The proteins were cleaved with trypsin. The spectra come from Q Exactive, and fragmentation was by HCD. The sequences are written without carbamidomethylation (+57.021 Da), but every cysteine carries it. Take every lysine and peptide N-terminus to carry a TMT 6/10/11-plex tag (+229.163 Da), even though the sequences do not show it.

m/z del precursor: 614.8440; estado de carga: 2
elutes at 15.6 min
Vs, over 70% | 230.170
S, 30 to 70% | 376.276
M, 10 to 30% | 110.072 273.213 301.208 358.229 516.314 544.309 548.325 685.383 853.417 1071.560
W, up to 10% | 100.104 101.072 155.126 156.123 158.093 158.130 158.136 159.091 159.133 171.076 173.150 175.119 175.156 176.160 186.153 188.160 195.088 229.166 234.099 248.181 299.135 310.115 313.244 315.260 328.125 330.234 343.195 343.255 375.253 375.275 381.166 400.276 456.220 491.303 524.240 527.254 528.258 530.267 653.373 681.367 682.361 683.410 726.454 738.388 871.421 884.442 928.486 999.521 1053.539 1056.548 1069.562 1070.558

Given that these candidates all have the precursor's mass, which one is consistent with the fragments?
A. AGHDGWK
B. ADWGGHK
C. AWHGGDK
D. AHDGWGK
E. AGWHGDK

(E)
b and y ions matched to peaks: 5 for A, 4 for B, 8 for C, 4 for D and 12 for E.

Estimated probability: 99%
Assigned peaks: 110.072: imm. H | 159.091: imm. W | 195.088: internal-HG | 230.170: cleaved tag | 273.213: a1 | 301.208: b1 | 310.115: internal-HGD | 330.234: a2 | 343.195: y4^2+ | 358.229: b2 | 376.276: y1 | 381.166: internal-GWH | 491.303: y2 | 516.314: a3 | 544.309: b3 | 548.325: y3 | 653.373: a4 | 681.367: b4 | 685.383: y4 | 738.388: b5 | 853.417: b6 | 928.486: y6